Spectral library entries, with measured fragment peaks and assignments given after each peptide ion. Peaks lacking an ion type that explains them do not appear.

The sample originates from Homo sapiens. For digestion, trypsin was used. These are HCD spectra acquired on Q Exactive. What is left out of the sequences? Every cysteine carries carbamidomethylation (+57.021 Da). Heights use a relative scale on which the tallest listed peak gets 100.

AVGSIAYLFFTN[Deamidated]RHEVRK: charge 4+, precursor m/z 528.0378
120.08|72 (F immonium)
129.10|65 (y1-H2O)
136.08|53 (Y immonium)
143.12|100 (a2)
171.11|30 (b2)
173.13|10 (internal-SI-CO)
201.12|9 (internal-SI)
207.11|8 (internal-AY-CO)
235.11|9 (internal-AY)
240.13|28 (internal-GSI-H2O)
258.14|16 (internal-GSI)
329.18|13 (internal-GSIA)
348.19|8 (internal-IAY)
402.28|23 (y3)
412.75|23 (y6++)
470.26|20 (y7++)
520.78|30 (y8++)
585.31|9 (y9-H2O++)
585.81|10 (y9-NH3++)
594.32|46 (y9++)
658.85|11 (y10-H2O++)
659.34|16 (y10-NH3++)
667.85|65 (y10++)
715.39|8 (y11-H2O++)
724.39|35 (y11++)
797.41|10 (y12-NH3++)
805.93|39 (y12++)
832.93|8 (y13-NH3++)
841.44|38 (y13++)
Estimated confidence: near certain